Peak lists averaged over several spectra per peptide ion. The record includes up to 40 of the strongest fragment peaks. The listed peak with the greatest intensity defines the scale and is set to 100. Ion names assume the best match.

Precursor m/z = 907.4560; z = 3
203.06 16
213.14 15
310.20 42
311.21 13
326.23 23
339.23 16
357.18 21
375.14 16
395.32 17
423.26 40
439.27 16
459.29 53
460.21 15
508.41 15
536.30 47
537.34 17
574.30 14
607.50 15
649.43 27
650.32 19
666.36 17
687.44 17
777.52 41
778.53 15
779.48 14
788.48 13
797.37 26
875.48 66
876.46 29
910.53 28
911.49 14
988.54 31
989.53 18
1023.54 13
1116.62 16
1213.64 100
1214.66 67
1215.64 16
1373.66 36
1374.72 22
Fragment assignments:
b2: 203.06
b4-H2O: 357.18
b4: 375.14
y3: 459.29
y3 isotope: 460.21
y4: 574.30
y10²⁺: 607.50
b7-H2O: 666.36
y5: 687.44
y6: 788.48
b8: 797.37
y7: 875.48
y7 isotope: 876.46
b9: 910.53
b9 isotope: 911.49
y8: 988.54
y8 isotope: 989.53
b10: 1023.54
y9: 1116.62
y10: 1213.64
y10 isotope: 1214.66
y11: 1373.66
y11 isotope: 1374.72
Proposed peptides:
  MAGDPPDILIQPVC(+57.02)PQISTLDFHR | 99%
Modified residues: carbamidomethylation on C14; Chemical formula: C120H190N32O36S2; Monoisotopic mass: 2719.3462 Da; Backbone bonds with an ion: 14 of 23; Order taken from the database: M1-A2, G3-D4, P5-I8, Q11-V13, F22-R24

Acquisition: Organism: Escherichia coli. Peptides were fragmented with HCD. Fragment tolerance: 0.5 m/z.